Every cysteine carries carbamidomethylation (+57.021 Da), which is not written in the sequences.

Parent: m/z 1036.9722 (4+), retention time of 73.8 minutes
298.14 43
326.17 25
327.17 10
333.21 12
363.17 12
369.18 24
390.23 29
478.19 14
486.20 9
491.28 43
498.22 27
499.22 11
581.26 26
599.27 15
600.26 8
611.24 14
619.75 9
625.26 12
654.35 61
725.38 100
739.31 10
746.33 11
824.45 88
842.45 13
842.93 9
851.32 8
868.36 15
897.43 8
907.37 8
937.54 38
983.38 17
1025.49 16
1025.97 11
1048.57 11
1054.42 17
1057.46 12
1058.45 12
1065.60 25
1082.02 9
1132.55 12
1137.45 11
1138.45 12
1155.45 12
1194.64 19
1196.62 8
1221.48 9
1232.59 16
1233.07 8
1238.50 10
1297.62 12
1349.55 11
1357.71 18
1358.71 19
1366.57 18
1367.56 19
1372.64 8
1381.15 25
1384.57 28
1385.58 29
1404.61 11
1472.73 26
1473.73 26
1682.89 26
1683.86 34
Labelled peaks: no assignments
Putative peptide: none found
Neutral mass: 4143.860 Da

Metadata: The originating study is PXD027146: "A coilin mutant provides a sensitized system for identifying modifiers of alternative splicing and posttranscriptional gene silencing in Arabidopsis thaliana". Source organism: Arabidopsis thaliana. Sample conditions: strain: Col-0; material: seedlings; time: 2 weeks old. Peptides were generated by digestion with trypsin. Fragment spectra were generated by HCD and measured on Q Exactive.